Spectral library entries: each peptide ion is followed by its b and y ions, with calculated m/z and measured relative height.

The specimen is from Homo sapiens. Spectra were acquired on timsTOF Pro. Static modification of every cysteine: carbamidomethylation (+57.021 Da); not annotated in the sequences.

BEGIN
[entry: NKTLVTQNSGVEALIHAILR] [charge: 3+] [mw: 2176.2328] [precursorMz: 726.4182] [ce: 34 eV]
Product m/z | Rel. Int. | label
:--- | :--- | :---
243.15 | 602 | b2
288.20 | 243 | y2
556.35 | 320 | b5
596.36 | 269 | y11++
609.38 | 717 | y5
639.88 | 999 | y12++
722.47 | 115 | y6
835.55 | 320 | y7
860.99 | 679 | y16++
899.49 | 320 | b8
906.59 | 128 | y8
968.05 | 474 | y18++
1035.63 | 461 | y9
1043.55 | 230 | b10
1134.70 | 295 | y10
1191.72 | 230 | y11
1278.75 | 256 | y12
1568.86 | 128 | b15
END

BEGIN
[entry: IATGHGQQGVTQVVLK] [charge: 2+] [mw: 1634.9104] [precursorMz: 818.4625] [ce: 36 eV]
Product m/z | Rel. Int. | label
:--- | :--- | :---
359.27 | 999 | y3
480.26 | 803 | b5
586.39 | 760 | y5
687.44 | 956 | y6
793.40 | 673 | b8
850.42 | 456 | b9
949.48 | 565 | b10
971.59 | 912 | y9
1050.53 | 239 | b11
1156.67 | 500 | y11
1178.59 | 630 | b12
1277.66 | 195 | b13
1350.75 | 652 | y13
1376.73 | 217 | b14
1489.81 | 912 | b15
END

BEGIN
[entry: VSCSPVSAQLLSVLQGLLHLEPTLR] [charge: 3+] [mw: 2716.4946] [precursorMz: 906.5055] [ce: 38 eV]
Product m/z | Rel. Int. | label
:--- | :--- | :---
434.17 | 799 | b4
486.30 | 240 | y4
531.22 | 509 | b5
615.35 | 300 | y5
630.29 | 460 | b6
695.41 | 110 | y12++
717.32 | 100 | b7
728.43 | 90 | y6
788.36 | 260 | b8
788.46 | 999 | y14++
865.49 | 370 | y7
901.55 | 609 | y16++
916.42 | 799 | b9
965.58 | 190 | y17++
978.57 | 310 | y8
1001.10 | 230 | y18++
1044.61 | 619 | y19++
1094.15 | 559 | y20++
1142.67 | 260 | y21++
1148.68 | 360 | y10
1186.19 | 200 | y22++
1266.20 | 90 | y23++
1276.74 | 90 | y11
END

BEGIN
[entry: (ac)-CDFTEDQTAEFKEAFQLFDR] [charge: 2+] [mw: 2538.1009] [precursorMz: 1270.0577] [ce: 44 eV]
Product m/z | Rel. Int. | label
:--- | :--- | :---
550.30 | 631 | y4
566.19 | 999 | b4
1025.51 | 552 | y8
1300.67 | 579 | y10
1429.71 | 579 | y11
1500.75 | 552 | y12
END

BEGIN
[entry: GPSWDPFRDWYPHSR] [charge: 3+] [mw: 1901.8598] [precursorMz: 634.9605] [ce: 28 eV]
Product m/z | Rel. Int. | label
:--- | :--- | :---
248.63 | 366 | y4++
399.21 | 122 | y3
423.21 | 289 | y6++
428.19 | 104 | b4
496.26 | 854 | y4
529.74 | 285 | b9++
543.22 | 145 | b5
558.77 | 271 | y8++
622.78 | 149 | b10++
632.30 | 203 | y9++
659.33 | 226 | y5
680.83 | 999 | y10++
704.31 | 113 | b11++
738.34 | 294 | y11++
831.38 | 127 | y12++
845.41 | 226 | y6
874.90 | 809 | y13++
960.43 | 158 | y7
1058.47 | 280 | b9
END

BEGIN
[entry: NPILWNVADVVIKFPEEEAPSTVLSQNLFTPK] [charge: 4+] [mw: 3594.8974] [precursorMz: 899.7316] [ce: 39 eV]
Product m/z | Rel. Int. | label
:--- | :--- | :---
325.19 | 295 | b3
345.21 | 577 | y3
438.27 | 461 | b4
492.28 | 461 | y4
524.30 | 282 | y9++
573.83 | 589 | y10++
605.37 | 282 | y5
716.40 | 525 | y13++
719.41 | 282 | y6
738.39 | 397 | b6
751.91 | 577 | y14++
805.46 | 115 | b14++
837.46 | 884 | b7
847.47 | 871 | y7
908.50 | 295 | b8
934.50 | 371 | y8
945.48 | 679 | y17++
994.00 | 371 | y18++
1023.53 | 230 | b9
1047.55 | 384 | b18++
1047.58 | 999 | y9
1083.07 | 717 | b19++
1122.59 | 115 | b10
1146.65 | 423 | y10
1221.66 | 128 | b11
1247.70 | 474 | y11
1334.73 | 640 | y12
1334.75 | 423 | b12
1344.71 | 346 | y24++
1431.78 | 115 | y13
1462.84 | 115 | b13
END